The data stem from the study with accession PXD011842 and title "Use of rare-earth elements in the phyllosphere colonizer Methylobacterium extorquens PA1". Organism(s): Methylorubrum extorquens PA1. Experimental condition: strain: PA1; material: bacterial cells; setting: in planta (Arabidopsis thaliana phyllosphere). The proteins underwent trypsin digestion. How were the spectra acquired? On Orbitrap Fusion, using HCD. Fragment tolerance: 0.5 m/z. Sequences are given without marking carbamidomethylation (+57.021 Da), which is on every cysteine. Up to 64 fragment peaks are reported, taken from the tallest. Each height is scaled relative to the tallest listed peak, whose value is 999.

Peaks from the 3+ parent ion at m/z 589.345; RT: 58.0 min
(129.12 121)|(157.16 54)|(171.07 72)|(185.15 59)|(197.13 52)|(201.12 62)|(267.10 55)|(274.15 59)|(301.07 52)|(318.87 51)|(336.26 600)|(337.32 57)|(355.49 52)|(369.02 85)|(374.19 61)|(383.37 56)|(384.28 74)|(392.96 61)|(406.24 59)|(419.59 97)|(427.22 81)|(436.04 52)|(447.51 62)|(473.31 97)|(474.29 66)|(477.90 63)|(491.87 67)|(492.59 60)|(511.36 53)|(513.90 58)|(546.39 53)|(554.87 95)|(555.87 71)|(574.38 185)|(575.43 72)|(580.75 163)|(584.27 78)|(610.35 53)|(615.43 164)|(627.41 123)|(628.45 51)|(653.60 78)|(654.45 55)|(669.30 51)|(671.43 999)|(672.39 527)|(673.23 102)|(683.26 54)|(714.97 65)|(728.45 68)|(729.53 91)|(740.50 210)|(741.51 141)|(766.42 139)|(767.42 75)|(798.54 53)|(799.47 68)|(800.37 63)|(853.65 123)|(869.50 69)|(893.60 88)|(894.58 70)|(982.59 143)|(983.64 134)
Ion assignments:
* 185.15 = b2
* 336.26 = y6 2+
* 374.19 = y3
* 427.22 = b8 2+
* 473.31 = y4
* 491.87 = b9 2+
* 513.90 = y9 2+
* 574.38 = y5
* 575.43 = y5 iso1
* 610.35 = b6-NH3
* 627.41 = b6
* 628.45 = b6 iso1
* 671.43 = y6
* 672.39 = y6 iso1
* 740.50 = b7
* 766.42 = y7-H2O
* 767.42 = y7-H2O iso1
* 853.65 = b8
* 982.59 = b9
Leading candidate: IADKQAILEIPTVAQR
Match confidence: 99%
Alternatives: none in contention
Chemical formula: C78H136N22O24
Calculated monoisotopic mass: 1765.0098 Da
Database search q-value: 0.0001
From protein: Lon protease (lon, A0AAX3WQH4)
Organism: Methylorubrum extorquens
Observed mass: 1765.013 Da